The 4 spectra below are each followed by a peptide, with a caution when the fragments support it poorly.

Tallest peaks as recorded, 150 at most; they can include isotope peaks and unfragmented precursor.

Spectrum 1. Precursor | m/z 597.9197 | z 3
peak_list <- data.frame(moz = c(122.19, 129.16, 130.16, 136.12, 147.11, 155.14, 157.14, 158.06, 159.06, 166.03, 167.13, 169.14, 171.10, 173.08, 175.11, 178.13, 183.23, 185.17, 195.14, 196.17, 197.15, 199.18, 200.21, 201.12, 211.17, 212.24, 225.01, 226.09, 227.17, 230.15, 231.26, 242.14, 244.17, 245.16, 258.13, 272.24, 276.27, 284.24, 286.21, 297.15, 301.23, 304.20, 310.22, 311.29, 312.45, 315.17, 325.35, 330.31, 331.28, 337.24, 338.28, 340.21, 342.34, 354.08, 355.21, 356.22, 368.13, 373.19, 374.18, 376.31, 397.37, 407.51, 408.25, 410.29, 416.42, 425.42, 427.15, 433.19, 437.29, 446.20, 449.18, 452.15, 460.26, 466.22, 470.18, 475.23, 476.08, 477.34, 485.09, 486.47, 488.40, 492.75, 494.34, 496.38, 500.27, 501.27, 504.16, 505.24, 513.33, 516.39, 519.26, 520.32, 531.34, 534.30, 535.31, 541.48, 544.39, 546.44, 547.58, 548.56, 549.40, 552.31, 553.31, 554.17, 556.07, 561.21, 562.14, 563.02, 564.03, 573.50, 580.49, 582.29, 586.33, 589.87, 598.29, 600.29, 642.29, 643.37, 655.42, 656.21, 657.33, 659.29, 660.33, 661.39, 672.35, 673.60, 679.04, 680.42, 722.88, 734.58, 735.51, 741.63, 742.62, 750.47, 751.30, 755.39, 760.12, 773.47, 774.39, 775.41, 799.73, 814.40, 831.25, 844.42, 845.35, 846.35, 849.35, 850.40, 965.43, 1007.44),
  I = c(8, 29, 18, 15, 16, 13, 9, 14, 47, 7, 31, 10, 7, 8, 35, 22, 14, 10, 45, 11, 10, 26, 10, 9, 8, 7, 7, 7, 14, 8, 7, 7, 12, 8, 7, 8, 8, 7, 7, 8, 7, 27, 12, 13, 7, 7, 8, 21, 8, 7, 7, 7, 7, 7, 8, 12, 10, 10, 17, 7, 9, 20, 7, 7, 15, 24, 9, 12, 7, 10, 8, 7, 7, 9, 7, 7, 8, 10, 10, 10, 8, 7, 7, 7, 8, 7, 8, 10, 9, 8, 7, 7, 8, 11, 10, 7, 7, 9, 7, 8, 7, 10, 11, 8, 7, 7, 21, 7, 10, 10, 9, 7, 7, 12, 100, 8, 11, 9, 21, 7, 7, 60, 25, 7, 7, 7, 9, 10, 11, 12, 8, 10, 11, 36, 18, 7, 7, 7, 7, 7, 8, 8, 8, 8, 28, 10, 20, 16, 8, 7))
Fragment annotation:
175.11  y1
304.20  y2
433.19  y3
562.14  y4
659.29  y5
330.31  y5++
845.35  y6
195.14  b2
552.31  b6
680.42  b12++
157.14  y1-H2O
750.47  y13-H3PO4++
849.35  b9-H3PO4
425.42  b9-H3PO4++
167.13  a2
159.06  immonium W
563.02  y4 iso1
660.33  y5 iso1
846.35  y6 iso1
Sequences that fit:
1) GHGSRGS(ph)LDWPEEER - 0.80
2) GHGS(ph)RGSLDWPEEER - 0.15
The peaks do not settle the modification site.

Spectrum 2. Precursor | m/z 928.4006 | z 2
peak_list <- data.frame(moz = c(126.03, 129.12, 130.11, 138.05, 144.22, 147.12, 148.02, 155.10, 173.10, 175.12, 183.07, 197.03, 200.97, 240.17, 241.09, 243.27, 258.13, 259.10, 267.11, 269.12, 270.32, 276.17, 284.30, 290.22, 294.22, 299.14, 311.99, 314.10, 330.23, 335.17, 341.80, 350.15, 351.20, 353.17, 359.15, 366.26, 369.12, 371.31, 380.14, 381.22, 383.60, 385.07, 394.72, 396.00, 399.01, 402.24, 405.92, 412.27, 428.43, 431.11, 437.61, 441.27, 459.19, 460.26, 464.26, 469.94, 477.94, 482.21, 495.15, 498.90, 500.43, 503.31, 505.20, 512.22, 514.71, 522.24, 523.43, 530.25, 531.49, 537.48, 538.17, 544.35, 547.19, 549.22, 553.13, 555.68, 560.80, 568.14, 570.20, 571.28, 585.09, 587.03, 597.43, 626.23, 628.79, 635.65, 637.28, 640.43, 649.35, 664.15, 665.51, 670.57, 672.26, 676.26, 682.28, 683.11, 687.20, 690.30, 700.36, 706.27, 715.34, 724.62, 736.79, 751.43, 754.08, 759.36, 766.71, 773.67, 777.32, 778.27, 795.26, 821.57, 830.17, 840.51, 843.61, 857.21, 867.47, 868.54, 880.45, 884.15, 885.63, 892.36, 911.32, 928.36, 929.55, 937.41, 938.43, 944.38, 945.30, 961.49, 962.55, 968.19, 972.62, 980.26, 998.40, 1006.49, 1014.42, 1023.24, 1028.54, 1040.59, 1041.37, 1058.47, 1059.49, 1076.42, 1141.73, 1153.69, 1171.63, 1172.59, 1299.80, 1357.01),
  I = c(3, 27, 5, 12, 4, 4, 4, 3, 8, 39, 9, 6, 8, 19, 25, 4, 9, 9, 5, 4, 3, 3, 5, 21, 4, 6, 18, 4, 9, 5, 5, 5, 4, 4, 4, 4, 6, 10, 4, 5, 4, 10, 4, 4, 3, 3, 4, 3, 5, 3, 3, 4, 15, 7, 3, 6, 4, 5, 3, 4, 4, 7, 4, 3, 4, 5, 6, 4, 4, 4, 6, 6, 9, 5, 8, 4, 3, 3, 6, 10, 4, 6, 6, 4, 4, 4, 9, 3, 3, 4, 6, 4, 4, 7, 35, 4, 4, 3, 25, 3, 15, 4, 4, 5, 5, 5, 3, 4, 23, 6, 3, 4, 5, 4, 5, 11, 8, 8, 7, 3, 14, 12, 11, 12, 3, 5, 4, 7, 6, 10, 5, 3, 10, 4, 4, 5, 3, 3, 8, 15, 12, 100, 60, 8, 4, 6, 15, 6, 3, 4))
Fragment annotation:
175.12  y1
290.22  y2
547.19  y4
676.26  y5
777.32  y6
892.36  y7
200.97  b2
330.23  b3
459.19  b4
700.36  b6
961.49  y8-H3PO4
1058.47  y9-H3PO4
1171.63  y10-H3PO4
1299.80  y11-H3PO4
183.07  b2-H2O
311.99  b3-H2O
441.27  b4-H2O
570.20  b5-NH3
682.28  b6-H2O
173.10  a2
683.11  b6-H2O iso1
778.27  y6 iso1
962.55  y8-H3PO4 iso1
1172.59  y10-H3PO4 iso1
Sequences that fit:
1) EAEEKLPS(ph)DTEKEDR - 0.95
Stretches of unproven order: E1-A2, K5-L6, P7-S8, K12-E13

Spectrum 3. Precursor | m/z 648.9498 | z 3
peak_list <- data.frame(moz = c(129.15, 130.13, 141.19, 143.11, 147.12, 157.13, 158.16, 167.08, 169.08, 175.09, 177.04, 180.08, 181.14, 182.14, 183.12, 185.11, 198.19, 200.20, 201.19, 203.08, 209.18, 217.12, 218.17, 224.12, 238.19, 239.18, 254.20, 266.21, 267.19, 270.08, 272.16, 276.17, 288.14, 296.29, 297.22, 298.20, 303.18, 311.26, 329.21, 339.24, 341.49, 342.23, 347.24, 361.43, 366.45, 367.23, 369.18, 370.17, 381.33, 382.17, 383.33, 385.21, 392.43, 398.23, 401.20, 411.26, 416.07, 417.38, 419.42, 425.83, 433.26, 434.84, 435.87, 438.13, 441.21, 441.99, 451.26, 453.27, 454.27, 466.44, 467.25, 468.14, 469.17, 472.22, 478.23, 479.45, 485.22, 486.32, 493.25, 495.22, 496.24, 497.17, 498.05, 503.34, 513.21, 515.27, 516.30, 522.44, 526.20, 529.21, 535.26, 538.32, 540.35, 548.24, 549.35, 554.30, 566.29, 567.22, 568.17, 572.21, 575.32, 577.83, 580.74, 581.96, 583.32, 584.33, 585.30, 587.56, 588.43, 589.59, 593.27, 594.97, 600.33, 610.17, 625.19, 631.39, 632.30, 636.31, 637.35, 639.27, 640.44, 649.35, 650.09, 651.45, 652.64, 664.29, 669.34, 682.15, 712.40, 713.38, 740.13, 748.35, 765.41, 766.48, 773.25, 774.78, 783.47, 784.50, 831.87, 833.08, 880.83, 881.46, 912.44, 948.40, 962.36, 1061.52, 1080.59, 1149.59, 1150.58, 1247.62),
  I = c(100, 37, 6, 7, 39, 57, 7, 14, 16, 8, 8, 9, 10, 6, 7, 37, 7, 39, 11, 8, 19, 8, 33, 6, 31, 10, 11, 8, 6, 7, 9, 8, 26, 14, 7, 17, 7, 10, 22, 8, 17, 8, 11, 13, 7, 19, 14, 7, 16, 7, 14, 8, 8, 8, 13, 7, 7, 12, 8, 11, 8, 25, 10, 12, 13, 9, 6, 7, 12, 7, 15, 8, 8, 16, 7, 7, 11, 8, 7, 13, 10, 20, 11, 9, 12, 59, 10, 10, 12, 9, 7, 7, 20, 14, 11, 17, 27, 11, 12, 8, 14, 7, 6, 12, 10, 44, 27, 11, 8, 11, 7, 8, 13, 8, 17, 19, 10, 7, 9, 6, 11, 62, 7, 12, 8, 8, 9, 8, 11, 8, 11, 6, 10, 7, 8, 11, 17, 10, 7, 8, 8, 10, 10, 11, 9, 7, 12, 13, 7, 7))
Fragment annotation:
147.12  y1
218.17  y2
347.24  y3
515.27  y5
682.15  y6
881.46  y8
185.11  b2
272.16  b3
401.20  b4
472.22  b5
600.33  b6
568.17  b11++
129.15  y1-H2O
200.20  y2-H2O
329.21  y3-H2O
584.33  y6-H3PO4
712.40  y7-H3PO4
783.47  y8-H3PO4
392.43  y8-H3PO4++
1080.59  y11-H3PO4
1247.62  y12-H3PO4
831.87  y16-H3PO4++
167.08  b2-H2O
254.20  b3-H2O
454.27  b5-H2O
669.34  b7-H3PO4
419.42  b9-H3PO4++
157.13  a2
583.32  b12-H3PO4++ or b6-NH3
664.29  y6-H2O or y12-H2O++
516.30  y5 iso1
784.50  y8-H3PO4 iso1
Sequences that fit:
1) SPSEAKS(ph)PAEAKS(ph)PAEAK - 0.95
Stretches of unproven order: S1-P2, S7-E10, P14-A15

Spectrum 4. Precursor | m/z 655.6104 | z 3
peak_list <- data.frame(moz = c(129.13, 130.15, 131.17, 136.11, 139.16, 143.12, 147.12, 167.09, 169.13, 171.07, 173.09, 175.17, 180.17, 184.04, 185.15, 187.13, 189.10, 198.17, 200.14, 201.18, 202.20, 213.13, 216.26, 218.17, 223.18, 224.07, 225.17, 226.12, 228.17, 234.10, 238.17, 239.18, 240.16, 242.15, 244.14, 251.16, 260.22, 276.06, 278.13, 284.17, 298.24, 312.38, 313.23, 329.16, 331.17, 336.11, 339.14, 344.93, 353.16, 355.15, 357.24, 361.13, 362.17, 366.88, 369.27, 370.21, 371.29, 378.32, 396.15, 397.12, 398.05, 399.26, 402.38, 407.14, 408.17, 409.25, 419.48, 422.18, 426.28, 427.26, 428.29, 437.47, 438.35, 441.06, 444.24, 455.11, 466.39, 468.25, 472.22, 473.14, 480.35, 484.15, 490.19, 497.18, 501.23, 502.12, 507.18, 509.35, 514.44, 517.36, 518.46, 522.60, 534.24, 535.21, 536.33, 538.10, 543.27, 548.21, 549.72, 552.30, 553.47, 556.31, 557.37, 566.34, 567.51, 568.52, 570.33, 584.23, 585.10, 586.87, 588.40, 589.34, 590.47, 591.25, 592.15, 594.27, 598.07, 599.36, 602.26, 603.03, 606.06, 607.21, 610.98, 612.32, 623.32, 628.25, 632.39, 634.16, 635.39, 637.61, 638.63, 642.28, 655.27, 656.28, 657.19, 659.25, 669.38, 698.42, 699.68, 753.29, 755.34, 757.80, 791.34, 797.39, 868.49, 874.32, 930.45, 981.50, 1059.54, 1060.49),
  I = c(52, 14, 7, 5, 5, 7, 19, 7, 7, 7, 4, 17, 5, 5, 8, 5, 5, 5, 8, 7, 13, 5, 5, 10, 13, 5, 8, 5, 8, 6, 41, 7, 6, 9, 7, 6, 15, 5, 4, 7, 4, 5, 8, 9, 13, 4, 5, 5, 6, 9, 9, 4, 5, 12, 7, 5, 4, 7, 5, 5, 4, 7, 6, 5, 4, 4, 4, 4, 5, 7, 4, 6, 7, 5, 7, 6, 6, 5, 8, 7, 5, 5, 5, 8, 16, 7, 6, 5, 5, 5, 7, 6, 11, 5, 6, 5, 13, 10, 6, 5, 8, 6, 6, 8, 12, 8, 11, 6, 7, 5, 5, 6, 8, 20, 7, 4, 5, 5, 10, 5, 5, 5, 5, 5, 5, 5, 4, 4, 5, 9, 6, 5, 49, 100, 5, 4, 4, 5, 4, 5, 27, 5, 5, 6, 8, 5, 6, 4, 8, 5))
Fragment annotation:
147.12  y1
218.17  y2
501.23  y5
336.11  b3
129.13  y1-H2O
570.33  y6-H3PO4
698.42  y7-H3PO4
167.09  b2-H3PO4
238.17  b3-H3PO4
566.34  b6-H3PO4
502.12  y5 iso1
Sequences that fit:
1) S(ph)PAEAKS(ph)PAAVKS(ph)PGEAK - 0.99
Stretches of unproven order: S1-A3, E4-S13, P14-E16

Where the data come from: The sample analysed here came from Mus musculus. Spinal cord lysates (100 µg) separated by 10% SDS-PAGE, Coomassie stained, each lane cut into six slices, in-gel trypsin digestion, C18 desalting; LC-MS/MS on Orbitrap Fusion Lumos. MS/MS acquired on Orbitrap Fusion Lumos. Fragment tolerance: 0.5 m/z.